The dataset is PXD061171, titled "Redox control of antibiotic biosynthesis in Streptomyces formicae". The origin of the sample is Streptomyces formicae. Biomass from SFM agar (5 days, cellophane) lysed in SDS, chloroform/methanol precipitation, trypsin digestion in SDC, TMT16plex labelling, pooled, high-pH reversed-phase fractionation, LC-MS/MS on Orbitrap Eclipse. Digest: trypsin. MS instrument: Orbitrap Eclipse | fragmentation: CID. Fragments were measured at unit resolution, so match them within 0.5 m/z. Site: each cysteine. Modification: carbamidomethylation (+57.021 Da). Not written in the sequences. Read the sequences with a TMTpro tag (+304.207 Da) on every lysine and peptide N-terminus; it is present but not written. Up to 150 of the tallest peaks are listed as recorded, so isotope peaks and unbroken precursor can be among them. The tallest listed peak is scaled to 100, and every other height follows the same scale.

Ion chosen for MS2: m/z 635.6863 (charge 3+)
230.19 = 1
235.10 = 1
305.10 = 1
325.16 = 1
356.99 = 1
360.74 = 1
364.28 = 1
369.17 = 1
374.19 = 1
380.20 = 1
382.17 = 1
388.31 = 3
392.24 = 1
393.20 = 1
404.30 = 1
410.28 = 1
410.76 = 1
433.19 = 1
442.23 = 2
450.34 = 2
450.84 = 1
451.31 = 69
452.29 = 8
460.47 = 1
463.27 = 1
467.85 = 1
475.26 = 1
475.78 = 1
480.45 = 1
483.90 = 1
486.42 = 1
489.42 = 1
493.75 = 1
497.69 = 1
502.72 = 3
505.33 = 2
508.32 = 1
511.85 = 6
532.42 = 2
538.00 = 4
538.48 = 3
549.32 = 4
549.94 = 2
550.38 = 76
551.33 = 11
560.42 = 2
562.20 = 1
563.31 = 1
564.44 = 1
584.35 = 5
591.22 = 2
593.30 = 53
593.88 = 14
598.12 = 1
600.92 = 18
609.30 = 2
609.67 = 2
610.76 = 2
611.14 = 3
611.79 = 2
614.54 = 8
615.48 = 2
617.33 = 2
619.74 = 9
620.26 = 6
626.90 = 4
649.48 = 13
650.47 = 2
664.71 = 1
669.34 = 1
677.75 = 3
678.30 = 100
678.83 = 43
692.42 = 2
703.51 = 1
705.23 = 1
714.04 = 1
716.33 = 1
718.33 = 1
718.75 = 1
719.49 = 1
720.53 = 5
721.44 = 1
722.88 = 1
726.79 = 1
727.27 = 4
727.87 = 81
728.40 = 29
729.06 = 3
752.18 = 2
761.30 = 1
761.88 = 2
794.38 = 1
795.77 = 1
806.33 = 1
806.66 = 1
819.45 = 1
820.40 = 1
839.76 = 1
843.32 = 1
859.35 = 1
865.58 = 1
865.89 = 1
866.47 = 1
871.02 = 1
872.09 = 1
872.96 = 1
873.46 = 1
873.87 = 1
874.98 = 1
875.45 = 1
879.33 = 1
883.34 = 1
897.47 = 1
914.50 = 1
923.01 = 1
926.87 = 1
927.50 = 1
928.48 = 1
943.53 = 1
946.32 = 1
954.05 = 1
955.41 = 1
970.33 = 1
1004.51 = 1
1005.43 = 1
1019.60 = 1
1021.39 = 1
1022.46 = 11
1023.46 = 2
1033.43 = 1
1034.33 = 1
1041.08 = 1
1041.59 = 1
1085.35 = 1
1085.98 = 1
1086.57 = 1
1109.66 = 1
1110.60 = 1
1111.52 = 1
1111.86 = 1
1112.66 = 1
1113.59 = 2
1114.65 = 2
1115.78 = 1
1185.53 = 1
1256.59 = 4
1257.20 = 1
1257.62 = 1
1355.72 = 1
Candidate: SLGEN(deam)SEYAVVK, probability 75%
Neutral mass: 1904.037 Da
What each peak is:
451.31  y1
452.29  y1 isotope
502.72  b7-18^2+
511.85  b7^2+
550.38  y2
551.33  y2 isotope
584.35  b8-18^2+
593.30  b8^2+
619.74  b9-18^2+
649.48  y3
650.47  y3 isotope
678.30  b10^2+
720.53  y4
721.44  y4 isotope
727.87  b11^2+
1022.46  b7
1023.46  b7 isotope
1256.59  b9